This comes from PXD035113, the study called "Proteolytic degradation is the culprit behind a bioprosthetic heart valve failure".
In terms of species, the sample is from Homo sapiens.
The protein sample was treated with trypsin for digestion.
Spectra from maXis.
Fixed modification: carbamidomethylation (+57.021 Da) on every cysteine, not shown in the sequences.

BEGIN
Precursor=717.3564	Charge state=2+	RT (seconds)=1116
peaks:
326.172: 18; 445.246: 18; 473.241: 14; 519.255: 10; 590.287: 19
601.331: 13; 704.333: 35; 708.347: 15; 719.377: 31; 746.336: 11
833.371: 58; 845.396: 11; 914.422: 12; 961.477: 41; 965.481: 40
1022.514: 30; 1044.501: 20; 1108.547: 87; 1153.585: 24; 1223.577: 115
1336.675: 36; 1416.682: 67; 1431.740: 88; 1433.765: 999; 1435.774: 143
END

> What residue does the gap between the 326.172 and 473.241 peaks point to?
Gap 147.069: phenylalanine (F), residue mass 147.068.

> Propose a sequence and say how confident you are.
  PLDFKENAEQSR: 99%

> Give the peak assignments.
y4	519.255
y5	590.287
y6	704.333
y7	833.371
y8	961.477
y9	1108.547
y10	1223.577
y11	1336.675
b3	326.172
b4	473.241
b5	601.331
b9	1044.501
a4	445.246
prec-18^2+	708.347

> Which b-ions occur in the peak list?
b3, b4, b5 and b9.